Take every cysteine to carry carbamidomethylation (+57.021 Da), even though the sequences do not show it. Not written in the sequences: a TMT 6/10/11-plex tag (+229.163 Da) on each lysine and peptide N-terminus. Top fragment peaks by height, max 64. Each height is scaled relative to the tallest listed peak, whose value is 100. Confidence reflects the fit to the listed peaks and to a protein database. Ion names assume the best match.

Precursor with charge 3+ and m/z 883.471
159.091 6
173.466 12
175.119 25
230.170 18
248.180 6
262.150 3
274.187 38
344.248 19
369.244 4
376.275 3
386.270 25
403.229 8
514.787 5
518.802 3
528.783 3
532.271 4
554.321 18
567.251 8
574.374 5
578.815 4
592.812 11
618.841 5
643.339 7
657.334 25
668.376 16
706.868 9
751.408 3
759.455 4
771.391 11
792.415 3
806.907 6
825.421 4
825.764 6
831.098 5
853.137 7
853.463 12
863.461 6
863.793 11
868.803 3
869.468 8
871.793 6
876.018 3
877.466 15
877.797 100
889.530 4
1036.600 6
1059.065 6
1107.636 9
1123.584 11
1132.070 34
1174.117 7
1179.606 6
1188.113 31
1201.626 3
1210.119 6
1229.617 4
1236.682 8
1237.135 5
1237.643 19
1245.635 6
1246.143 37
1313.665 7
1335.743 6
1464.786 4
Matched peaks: 159.091 Imm-W, 175.119 y1, 230.170 cleaved tag, 274.187 y2, 386.270 b1, 403.229 y3, 518.802 y6^2+, 528.783 b6^2+, 532.271 y4, 554.321 y7^2+, 592.812 b7^2+, 618.841 y8^2+, 657.334 b8^2+, 668.376 y9^2+, 706.868 b9^2+, 771.391 b10^2+, 806.907 b11^2+, 877.466 precursor-H2O^3+, 877.797 precursor-NH3^3+, 889.530 y5, 1036.600 y6, 1059.065 b13^2+, 1107.636 y7, 1123.584 b14^2+, 1132.070 y16^2+, 1179.606 b15-NH3^2+, 1188.113 b15^2+, 1236.682 y8, 1237.643 b16^2+, 1313.665 b8, 1335.743 y9, 1464.786 y10
Top candidate: RPLNCWQEVEAFKEEVR
Match probability: 99%
Modifications: only the fixed ones | Formula: C112[13C]8H188N30[15N]2O33S | Intensity explained: 69% | Cleavages seen: 12 of 16 | Protein: MICOS complex subunit mic19 (CTHT_0012250, G0S140) | Residues: 139-155 | Measured neutral mass: 2647.391 Da

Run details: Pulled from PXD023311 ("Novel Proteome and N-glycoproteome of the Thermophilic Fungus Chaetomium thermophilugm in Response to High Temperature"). Sample species: Thermochaetoides thermophila. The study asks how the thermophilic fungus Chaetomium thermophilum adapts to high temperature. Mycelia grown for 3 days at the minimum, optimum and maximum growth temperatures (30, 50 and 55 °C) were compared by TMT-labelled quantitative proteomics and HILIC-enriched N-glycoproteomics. Recorded for this sample: strain: CGMCC 3.17990; material: mycelium; medium: CCM medium; time: 3 days growth; temperature: 30, 50 and 55 °C mixed in one TMT set; fraction: 4. Proteolysis was carried out with trypsin. MS instrument: Q Exactive Plus | fragmentation: HCD.